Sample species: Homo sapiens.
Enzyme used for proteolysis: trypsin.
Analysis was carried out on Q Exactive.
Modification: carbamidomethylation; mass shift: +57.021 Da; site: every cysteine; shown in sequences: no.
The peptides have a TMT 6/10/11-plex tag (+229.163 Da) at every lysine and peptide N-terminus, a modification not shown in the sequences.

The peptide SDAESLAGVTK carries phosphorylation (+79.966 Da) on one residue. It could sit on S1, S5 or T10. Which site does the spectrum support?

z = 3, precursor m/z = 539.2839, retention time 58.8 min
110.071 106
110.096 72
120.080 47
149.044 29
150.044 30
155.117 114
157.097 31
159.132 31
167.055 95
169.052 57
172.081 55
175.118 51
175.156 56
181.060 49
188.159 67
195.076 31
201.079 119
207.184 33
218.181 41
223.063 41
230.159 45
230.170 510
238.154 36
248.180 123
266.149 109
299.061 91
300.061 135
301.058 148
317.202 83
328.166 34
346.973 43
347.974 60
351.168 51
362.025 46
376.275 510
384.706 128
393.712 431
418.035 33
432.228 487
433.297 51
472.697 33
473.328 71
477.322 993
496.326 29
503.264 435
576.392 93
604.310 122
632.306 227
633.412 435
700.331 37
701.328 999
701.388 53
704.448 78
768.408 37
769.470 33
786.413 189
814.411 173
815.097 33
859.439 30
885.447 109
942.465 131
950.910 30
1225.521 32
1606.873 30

The signal assigned to b2 at 432.228, b3 at 503.264 and b4 at 632.306 is compatible with S5 and not with S1. For y2 at 477.322, y3 at 576.392 and y4 at 633.412, S5 gives a match and placement on T10 gives none. The modification is located at S5, i.e. SDAES[Phospho]LAGVTK.

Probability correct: 99%
What each peak is: 376.28 is y1, 477.32 is y2, 576.39 is y3, 633.41 is y4, 704.45 is y5, 317.20 is b1, 432.23 is b2, 503.26 is b3, 632.31 is b4, 230.16 is y2-H2O(2+), 701.33 is b5-H3PO4, 814.41 is b6-H3PO4, 885.45 is b7-H3PO4, 942.47 is b8-H3PO4, 604.31 is a4, 157.10 is internal GV, 230.17 is cleaved tag